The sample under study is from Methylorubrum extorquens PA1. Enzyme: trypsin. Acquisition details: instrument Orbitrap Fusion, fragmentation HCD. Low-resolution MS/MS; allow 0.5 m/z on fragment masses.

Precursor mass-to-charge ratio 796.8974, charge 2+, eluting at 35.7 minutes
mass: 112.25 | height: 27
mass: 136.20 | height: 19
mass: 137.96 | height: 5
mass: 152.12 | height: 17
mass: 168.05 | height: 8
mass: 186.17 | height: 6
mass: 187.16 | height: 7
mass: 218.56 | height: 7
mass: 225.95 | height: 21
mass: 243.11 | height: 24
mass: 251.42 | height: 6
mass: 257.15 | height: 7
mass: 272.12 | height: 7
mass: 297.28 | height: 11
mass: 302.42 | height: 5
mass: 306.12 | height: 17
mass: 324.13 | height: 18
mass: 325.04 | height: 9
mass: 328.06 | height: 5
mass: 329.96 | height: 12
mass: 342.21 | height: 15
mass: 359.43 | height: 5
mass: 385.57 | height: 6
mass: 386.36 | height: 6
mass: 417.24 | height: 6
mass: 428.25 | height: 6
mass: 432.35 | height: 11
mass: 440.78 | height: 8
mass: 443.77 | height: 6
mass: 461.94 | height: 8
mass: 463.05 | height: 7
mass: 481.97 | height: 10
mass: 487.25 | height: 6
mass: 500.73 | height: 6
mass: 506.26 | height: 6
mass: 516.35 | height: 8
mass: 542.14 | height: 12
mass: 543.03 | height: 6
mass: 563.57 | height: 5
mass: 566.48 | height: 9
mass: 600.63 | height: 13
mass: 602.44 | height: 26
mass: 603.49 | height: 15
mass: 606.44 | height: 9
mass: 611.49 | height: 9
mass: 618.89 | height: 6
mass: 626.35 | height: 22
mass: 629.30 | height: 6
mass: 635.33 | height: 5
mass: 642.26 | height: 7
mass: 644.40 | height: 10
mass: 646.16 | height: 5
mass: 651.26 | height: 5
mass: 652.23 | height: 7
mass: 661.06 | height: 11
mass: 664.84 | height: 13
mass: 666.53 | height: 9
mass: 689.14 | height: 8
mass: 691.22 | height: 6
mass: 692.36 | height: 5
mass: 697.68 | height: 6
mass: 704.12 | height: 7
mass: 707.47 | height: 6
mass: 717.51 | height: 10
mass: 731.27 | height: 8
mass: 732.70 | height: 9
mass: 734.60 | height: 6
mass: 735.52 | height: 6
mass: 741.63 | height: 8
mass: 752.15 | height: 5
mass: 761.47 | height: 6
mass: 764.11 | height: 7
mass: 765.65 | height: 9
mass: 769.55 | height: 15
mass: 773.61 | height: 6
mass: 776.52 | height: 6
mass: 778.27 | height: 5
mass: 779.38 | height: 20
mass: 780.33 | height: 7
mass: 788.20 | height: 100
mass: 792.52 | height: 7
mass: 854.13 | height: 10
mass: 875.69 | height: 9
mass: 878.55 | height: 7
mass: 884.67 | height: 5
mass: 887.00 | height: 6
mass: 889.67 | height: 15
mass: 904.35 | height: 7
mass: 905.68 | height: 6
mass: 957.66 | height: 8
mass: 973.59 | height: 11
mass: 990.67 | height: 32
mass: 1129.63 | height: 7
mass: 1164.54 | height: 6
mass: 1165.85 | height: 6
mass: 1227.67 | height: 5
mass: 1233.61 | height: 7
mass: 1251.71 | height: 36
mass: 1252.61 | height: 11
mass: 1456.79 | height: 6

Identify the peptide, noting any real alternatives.
#1 QNVSSSTTADGIASVR (confidence 0.99)

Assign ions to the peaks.
243.11 → b2+
257.15 → y2-NH3+
324.13 → b3-H2O+
342.21 → b3+
432.35 → y4+
516.35 → b5+
602.44 → y6+
626.35 → y13++
717.51 → y7+
788.20 → parent-H2O++
889.67 → y9+
973.59 → b10-H2O+ or y10-NH3+
990.67 → y10+
1164.54 → y12+
1233.61 → y13-H2O+
1251.71 → y13+
1252.61 → y13+ M+1

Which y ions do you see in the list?
y4, y6, y7, y9, y10, y12 and y13.

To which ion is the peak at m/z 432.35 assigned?
The peak at m/z 432.35 is the ion y4+, which here means the last 4 residues (ASVR), charge 1+.